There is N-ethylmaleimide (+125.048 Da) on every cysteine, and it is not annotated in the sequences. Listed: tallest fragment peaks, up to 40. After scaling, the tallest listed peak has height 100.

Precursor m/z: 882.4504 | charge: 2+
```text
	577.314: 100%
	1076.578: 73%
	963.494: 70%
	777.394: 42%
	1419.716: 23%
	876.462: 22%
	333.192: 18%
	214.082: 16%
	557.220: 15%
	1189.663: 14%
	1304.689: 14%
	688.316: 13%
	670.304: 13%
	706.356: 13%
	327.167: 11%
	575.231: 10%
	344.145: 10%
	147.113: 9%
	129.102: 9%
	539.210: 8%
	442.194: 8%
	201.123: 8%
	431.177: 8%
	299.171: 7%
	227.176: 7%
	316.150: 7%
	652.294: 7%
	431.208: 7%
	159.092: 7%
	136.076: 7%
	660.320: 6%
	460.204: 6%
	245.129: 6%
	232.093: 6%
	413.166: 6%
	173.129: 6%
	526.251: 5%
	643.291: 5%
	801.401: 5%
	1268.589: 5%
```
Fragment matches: 147.113 y1 | 333.192 y2 | 577.314 y4 | 706.356 y5 | 777.394 y6 | 876.462 y7 | 963.494 y8 | 1076.578 y9 | 1189.663 y10 | 1304.689 y11 | 1419.716 y12 | 232.093 b3 | 460.204 b5 | 575.231 b6 | 688.316 b7 | 801.401 b8 | 129.102 y1-18 | 214.082 b3-18 | 327.167 b4-18 | 442.194 b5-18 | 557.220 b6-18 | 670.304 b7-18 | 660.320 a7 | 173.129 int(SL-28) | 201.123 int(SL) | 227.176 int(IL) | 245.129 int(PF) | 316.150 int(SLD) | 344.145 int(LDD) | 431.177 int(SLDD) | 431.208 int(PFW) | 159.092 Imm-W
Call: GSSLDDILSVAEPFWK
Chance of being right: 99%
Modified residues: none
Formula: C81H122N18O26
Theoretical neutral mass: 1762.8778 Da
Mass error: +4.8 ppm
Cleavages seen: 12 of 15
Protein's organism: Drosophila melanogaster
Precursor neutral mass: 1762.886 Da
Order not shown by the fragments: G1-S3, P13-F14

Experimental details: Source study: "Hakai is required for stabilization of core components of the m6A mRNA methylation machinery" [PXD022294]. organism=Drosophila melanogaster. Recorded for this sample: strain: S2R+; material: cells; genotype: control knockdown (lacZ dsRNA). enzyme=trypsin. Instrument: Q Exactive Plus; fragmentation: HCD.